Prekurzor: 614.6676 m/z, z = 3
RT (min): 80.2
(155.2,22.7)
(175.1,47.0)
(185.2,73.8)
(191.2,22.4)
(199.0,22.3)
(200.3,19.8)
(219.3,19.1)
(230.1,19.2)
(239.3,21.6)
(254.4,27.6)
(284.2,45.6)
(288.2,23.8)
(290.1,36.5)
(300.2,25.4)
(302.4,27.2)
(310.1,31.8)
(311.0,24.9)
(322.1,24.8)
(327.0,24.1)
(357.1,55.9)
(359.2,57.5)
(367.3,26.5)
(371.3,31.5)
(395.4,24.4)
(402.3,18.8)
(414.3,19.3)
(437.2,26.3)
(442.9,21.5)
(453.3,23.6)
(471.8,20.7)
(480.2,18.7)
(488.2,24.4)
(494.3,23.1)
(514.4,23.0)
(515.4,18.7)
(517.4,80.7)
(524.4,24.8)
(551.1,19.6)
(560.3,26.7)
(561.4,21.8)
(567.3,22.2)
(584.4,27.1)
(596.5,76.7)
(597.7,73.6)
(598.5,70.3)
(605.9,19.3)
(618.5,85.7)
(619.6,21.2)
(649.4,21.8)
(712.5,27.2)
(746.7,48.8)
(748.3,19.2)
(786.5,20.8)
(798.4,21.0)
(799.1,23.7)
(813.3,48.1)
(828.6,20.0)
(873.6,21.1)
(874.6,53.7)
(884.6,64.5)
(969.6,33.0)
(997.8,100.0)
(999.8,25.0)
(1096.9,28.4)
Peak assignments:
ion	m/z
y(1)	175.1
y(2)	288.2
y(3)	359.2
y(5)	517.4
y(6)	618.5
y(6)++	310.1
y(7)	746.7
y(9)++	480.2
b(2)	219.3
b(3)	290.1
b(9)	884.6
b(9)++	442.9
b(10)	997.8
b(11)	1096.9
y(8)-NH3	828.6
a(2)	191.2
y(6) isotope	619.6
Shortlist:
* FAALSAHDALVQTSAALR (high, 99%)
Modified residues: none; Intensity explained: 34%; Backbone bonds with an ion: 10 of 17; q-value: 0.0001; Source protein: Fumarate hydratase class II (fumC, Q9RR70); Neutral mass: 1840.981 Da

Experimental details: Digestion: trypsin. MS2 fragmentation method: HCD. Fragment tolerance: 0.5 m/z.